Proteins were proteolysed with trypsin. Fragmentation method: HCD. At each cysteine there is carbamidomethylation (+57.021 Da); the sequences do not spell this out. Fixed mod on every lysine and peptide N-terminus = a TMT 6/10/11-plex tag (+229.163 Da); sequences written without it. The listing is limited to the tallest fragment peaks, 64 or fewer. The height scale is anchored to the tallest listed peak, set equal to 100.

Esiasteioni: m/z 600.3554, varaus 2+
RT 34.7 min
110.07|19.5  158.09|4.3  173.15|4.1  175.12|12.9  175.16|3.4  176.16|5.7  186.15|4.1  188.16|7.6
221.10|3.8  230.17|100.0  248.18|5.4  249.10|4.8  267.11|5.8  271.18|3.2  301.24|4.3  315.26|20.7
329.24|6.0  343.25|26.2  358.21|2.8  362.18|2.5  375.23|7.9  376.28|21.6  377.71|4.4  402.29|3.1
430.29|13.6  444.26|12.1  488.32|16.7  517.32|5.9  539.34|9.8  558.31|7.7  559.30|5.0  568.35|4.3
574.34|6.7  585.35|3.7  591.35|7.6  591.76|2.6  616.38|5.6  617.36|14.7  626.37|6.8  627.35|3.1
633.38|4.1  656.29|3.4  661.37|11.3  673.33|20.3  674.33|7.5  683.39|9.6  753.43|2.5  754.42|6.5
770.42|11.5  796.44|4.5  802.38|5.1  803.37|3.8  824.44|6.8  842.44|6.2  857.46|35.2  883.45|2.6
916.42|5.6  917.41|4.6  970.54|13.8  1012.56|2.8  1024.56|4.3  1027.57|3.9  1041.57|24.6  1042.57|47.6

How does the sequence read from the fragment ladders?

With m/z 600.3554 and charge 2+, the precursor has a neutral mass of 1198.696 Da.

y series (read from the C-terminus; start 19.018, water plus a proton):
y1 376.28: +357.26 = K(+229.16)
y2 539.34: +163.06 = Y
y3 626.37: +87.03 = S
y4 683.39: +57.02 = G
y5 770.42: +87.03 = S
y6 857.46: +87.04 = S
Step from the last y ion to MH+: 342.24 = L/I with the terminal +229.16

b ladder (N-terminus first), start = proton (1.007):
b1 343.25: +342.24 = L/I with the terminal +229.16
b2 430.29: +87.04 = S
b3 517.32: +87.03 = S
b4 574.34: +57.02 = G
b5 661.37: +87.03 = S
b6 824.44: +163.07 = Y
Delta (MH+ - H2O - last b): 357.25 = K(+229.16)

Record: peptide LSSGSYK, matched; mass 1198.696 Da, calculated. The masses do not tell L from I, so that choice is not read from the ladders.

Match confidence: high
Explained peaks: 230.17: tag ion, 857.46: y6, 343.25: b1, 376.28: y1, 315.26: a1, 430.29: b2, 770.42: y5, 661.37: b5, 539.34: y2, 683.39: y4, 591.35: precursor-H2O++, 626.37: y3, 824.44: b6, 574.34: b4, 517.32: b3, 796.44: a6, 633.38: a5, 402.29: a2